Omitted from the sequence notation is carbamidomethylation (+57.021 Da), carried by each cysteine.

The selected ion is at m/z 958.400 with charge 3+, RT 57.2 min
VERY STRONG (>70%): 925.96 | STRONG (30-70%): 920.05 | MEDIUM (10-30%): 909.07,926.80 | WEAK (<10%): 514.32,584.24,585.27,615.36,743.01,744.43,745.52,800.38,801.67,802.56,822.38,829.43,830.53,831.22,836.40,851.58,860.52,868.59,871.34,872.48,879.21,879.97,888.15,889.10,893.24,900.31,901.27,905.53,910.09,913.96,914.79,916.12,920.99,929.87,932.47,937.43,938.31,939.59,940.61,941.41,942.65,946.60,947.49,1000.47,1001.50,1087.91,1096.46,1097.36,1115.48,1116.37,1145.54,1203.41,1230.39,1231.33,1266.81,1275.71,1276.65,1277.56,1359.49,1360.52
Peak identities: precursor-H3PO4³⁺ 925.96 | y23²⁺ 1275.71 | y4 584.24 | y8 1000.47 | y12²⁺ 744.43 | y11 1359.49 | y9 1115.48 | b20²⁺ 1087.91 | b21²⁺ 1145.54 | b17²⁺ 937.43 | b15²⁺ 822.38 | y7 871.34 | y10 1230.39 | b21-H3PO4²⁺ 1096.46 | y8 isotope 1001.50 | y11 isotope 1360.52 | y9 isotope 1116.37 | y10 isotope 1231.33
Match: RS(+79.97)PQGSSESTSSDKEDDEATDYVFR (55%) / RSPQGS(+79.97)SESTSSDKEDDEATDYVFR (15%) / RSPQGSS(+79.97)ESTSSDKEDDEATDYVFR (10%) / RSPQGSSES(+79.97)TSSDKEDDEATDYVFR (5%)
Protein: Small G protein signaling modulator 1 (Sgsm1, Q8BPQ7)
Measured neutral mass: 2872.178 Da

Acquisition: Sampled organism(s): Mus musculus. Peptides were produced with trypsin as the protease. Instrument: LTQ Orbitrap Elite; fragmentation: CID. Fragment masses are of low resolution, good to about 0.5 m/z.